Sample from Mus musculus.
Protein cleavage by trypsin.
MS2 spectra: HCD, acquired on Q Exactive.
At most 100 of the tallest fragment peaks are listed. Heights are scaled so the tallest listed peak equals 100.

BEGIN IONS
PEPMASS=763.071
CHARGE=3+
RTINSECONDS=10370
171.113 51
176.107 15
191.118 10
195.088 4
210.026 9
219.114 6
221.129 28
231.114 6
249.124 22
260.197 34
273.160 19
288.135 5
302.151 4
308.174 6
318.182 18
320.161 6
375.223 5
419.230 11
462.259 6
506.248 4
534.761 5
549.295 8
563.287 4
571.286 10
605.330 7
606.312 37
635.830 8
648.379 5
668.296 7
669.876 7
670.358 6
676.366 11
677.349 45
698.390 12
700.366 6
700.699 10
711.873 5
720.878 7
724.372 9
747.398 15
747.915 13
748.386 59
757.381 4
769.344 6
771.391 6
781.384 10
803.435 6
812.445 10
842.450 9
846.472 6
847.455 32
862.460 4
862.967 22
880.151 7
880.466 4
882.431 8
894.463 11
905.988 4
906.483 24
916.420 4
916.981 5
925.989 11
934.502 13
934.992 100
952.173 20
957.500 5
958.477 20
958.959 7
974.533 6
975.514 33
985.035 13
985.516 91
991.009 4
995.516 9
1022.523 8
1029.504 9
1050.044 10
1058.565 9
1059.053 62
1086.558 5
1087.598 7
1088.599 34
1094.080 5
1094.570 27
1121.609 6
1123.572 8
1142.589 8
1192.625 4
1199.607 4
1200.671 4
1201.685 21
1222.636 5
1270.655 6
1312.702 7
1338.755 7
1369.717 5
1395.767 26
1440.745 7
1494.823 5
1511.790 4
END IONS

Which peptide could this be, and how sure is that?
* VAFTGSTEVGHLIQVAAGSSN[Deamidated]LK [99%]

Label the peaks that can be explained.
- 260.20: y2
- 375.22: y3
- 462.26: y4
- 549.30: y5
- 606.31: y6
- 677.35: y7
- 748.39: y8
- 847.46: y9
- 975.51: y10
- 1088.60: y11
- 1201.69: y12
- 1338.76: y13
- 669.88: y13++
- 1395.77: y14
- 698.39: y14++
- 1494.82: y15
- 747.92: y15++
- 812.45: y16++
- 862.97: y17++
- 906.48: y18++
- 934.99: y19++
- 985.52: y20++
- 1059.05: y21++
- 1094.57: y22++
- 171.11: b2
- 318.18: b3
- 419.23: b4
- 563.29: b6
- 1199.61: b12
- 1312.70: b13
- 1440.75: b14
- 720.88: b14++
- 957.50: y10-H2O
- 958.48: y10-NH3
- 803.44: y16-H2O++
- 925.99: y19-H2O++
- 1050.04: y21-H2O++
- 534.76: b11-H2O++
- 711.87: b14-H2O++
- 191.12: internal-AF-CO
- 195.09: internal-GH
- 219.11: internal-AF
- 221.13: internal-FT-CO
- 231.11: internal-FT-H2O
- 249.12: internal-FT
- 302.15: internal-AFT-H2O
- 308.17: internal-GHL
- 320.16: internal-AFT

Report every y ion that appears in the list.
y2, y3, y4, y5, y6, y7, y8, y9, y10, y11, y12, y13, y14, y15, y16, y17, y18, y19, y20, y21 and y22.